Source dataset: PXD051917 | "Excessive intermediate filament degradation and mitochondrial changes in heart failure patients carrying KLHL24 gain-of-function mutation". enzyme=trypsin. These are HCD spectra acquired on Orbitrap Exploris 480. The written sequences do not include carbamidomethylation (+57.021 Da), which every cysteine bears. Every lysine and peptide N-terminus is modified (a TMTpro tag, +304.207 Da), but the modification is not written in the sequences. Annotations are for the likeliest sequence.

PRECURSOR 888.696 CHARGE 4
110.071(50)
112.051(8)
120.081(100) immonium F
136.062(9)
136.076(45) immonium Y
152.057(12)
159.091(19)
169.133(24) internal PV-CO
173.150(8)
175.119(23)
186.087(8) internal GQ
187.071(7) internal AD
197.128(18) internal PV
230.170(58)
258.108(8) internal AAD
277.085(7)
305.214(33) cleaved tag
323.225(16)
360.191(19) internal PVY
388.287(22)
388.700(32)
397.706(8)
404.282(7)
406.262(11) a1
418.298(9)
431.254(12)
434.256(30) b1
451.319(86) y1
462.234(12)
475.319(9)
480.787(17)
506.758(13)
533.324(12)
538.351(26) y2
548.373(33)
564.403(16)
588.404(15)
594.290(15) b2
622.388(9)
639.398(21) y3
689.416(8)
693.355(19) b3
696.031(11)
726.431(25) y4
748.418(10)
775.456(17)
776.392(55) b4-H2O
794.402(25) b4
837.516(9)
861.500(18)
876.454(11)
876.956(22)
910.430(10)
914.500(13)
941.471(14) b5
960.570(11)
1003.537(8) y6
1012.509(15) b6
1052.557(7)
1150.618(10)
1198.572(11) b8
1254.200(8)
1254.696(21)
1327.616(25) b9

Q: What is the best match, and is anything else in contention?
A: ECVTFAADEPVYIAGQQAFFNYSTSK (99%)

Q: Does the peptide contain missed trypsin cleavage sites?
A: None were missed.